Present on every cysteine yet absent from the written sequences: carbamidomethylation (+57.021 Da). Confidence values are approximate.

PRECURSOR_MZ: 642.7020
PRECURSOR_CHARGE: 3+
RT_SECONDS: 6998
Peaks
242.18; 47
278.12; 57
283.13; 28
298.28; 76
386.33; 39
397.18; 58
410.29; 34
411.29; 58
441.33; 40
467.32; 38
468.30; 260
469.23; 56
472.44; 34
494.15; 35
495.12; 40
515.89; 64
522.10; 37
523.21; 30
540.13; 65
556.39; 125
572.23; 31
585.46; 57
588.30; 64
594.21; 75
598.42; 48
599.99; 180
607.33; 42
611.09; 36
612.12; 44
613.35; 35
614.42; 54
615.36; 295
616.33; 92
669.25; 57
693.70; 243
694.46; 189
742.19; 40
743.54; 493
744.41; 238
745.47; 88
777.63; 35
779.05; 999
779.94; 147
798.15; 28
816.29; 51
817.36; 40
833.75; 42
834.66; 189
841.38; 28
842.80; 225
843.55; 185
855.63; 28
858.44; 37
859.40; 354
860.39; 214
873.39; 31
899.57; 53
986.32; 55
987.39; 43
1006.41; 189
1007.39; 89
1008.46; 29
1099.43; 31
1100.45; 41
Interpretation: GALQAVDQLSLFR(+6.02)PLCK(+4.03) - 0.99
PTMs: a heavy SILAC label on R13 and a SILAC label on K17
Share of listed intensity explained: 35%
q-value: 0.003
Organism: Homo sapiens
Precursor neutral mass: 1925.084 Da
Peak annotations:
242.18 b3
441.33 b5
515.89 y8^2
599.99 y15^3
693.70 y11^2
743.54 y12^2
779.05 y13^2
842.80 y14^2
899.57 y15^2

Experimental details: The origin of the sample is Homo sapiens. Sample details: strain: RPE-1; material: cell lysate; extract: GFP nanotrap immunoprecipitation; silac channels: GFP (light), GFP-SNX3 (medium), GFP-SNX12 (heavy). Digestion protease: trypsin. Instrument and fragmentation method: LTQ Orbitrap Velos, CID. Fragment m/z values are accurate only to about 0.5.